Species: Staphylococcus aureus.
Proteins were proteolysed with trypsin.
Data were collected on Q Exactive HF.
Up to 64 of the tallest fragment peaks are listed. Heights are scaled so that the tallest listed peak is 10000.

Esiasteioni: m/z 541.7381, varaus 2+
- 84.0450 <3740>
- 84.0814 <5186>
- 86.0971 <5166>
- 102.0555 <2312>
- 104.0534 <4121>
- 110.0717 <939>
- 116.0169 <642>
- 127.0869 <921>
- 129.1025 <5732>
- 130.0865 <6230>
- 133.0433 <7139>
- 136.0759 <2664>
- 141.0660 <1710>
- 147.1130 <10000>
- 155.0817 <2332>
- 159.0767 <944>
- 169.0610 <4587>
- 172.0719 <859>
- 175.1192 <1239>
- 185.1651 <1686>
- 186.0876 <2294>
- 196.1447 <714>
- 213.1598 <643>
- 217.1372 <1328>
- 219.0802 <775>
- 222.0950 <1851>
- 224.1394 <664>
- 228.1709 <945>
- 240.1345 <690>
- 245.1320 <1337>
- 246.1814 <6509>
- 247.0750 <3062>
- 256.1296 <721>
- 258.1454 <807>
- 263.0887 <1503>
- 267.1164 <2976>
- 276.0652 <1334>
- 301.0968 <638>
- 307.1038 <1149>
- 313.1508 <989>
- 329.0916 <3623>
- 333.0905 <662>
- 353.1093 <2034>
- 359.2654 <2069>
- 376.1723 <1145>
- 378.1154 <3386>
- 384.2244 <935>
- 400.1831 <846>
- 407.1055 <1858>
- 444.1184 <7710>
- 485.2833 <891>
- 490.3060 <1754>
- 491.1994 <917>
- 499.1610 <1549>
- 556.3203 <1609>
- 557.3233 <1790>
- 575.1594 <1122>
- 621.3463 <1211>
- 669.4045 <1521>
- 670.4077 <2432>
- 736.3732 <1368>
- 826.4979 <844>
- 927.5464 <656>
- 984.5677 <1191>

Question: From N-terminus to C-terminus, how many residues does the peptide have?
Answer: Residues: 9.

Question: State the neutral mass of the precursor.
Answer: 1081.462 Da. Working: subtract the proton mass 1.00728 from the m/z, then multiply by 2.

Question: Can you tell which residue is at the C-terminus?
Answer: K, lysine.

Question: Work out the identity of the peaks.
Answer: imm E-H2O = 84.0450, imm K-NH3 = 84.0814, imm L/I = 86.0971, a1 = 102.0555, imm M = 104.0534, y1-H2O = 129.1025, y1-NH3 = 130.0865, imm C(cam) = 133.0433, y1 = 147.1130, a2 = 159.0767, b2-H2O = 169.0610, internal IV-CO = 185.1651, internal IV = 213.1598, internal MI-CO = 217.1372, internal DM-CO = 219.0802, y2-H2O = 228.1709, internal MI = 245.1320, y2 = 246.1814, internal DM = 247.0750, internal MM = 263.0887, internal C[Carbamidomethyl]D = 276.0652, b3-H2O = 329.0916, y3 = 359.2654, internal MMI = 376.1723, internal DMM = 378.1154, internal C[Carbamidomethyl]DM = 407.1055, b4-H2O = 444.1184, y4 = 490.3060, internal DMMI = 491.1994, b5-H2O = 575.1594, y5 = 621.3463, y6 = 736.3732

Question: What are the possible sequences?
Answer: EGC[Carbamidomethyl]DMMIVK (99%)

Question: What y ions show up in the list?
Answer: y1, y2, y3, y4, y5 and y6.

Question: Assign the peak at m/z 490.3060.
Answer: m/z 490.3060 is due to y4, that is, the last 4 residues (MIVK), charge 1+.

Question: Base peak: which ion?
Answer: It is y1 at m/z 147.1130: the last residue (K), charge 1+.